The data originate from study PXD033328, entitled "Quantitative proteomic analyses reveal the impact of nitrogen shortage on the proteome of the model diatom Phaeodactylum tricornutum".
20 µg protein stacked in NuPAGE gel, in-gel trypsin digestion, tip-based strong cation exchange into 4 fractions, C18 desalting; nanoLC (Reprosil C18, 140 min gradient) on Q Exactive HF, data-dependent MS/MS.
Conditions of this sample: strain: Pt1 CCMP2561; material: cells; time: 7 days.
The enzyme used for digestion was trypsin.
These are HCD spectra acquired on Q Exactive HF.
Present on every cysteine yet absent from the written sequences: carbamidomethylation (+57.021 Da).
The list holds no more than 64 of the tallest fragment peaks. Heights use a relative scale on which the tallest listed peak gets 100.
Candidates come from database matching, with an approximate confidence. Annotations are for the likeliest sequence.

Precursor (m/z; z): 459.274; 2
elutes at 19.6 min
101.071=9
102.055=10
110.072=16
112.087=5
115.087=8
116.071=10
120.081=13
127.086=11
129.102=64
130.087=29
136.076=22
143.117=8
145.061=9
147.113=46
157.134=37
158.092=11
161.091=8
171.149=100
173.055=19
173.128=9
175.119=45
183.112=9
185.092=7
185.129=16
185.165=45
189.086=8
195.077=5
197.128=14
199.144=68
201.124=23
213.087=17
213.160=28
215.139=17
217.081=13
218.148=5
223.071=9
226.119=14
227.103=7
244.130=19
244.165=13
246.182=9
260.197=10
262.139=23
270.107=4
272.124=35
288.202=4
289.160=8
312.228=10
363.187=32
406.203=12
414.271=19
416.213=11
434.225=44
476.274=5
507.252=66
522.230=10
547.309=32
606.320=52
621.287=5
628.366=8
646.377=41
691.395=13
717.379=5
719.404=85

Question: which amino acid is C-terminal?
Arginine [R].

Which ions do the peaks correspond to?
* 175.119 = y(1) +R
* 406.203 = y(4) +GSS
* 507.252 = y(5) +T
* 606.320 = y(6) +V
* 719.404 = y(7) +L
* 199.144 = b(2) +VV
* 312.228 = b(3) +L
* 158.092 = y(1)-NH3
* 171.149 = a(2)
* 112.087 = R-NH3 immonium

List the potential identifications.
  VVLVTGSSR [99%]

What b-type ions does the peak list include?
b2 and b3.

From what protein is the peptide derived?
3-oxoacyl-[acyl-carrier-protein] reductase (PTTT1_LOCUS8594, A0A8J9X0Q6), residues 8 to 16.